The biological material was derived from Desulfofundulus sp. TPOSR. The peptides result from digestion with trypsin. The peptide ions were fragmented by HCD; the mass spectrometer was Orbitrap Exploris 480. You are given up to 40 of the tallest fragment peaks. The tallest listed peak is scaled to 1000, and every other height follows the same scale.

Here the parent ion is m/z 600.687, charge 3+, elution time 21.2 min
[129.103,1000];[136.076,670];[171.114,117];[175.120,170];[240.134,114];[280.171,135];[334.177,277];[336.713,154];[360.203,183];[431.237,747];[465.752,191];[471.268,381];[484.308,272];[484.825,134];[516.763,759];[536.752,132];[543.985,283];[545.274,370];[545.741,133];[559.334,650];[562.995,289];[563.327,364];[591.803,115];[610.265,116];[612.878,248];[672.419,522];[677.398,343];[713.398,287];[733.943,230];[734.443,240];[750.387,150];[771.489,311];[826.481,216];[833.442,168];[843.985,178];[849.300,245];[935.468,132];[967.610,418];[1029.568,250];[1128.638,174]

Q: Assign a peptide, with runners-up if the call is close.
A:
1) LGYLEKEPVVLKAGQR (0.99)

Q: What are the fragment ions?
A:
imm Y 136.076
b2 171.114
y1 175.120
y5^2 280.171
b3 334.177
y6^2 336.713
y3 360.203
y4 431.237
b8^2 465.752
y9^2 484.308
y14^3 543.985
y5 559.334
y15^3 562.995
y15^3 iso1 563.327
y11^2 612.878
y6 672.419
y12^2 677.398
y13^2 733.943
y13^2 iso1 734.443
y7 771.489
b7 833.442
y15^2 843.985
y9 967.610
b9 1029.568
b10 1128.638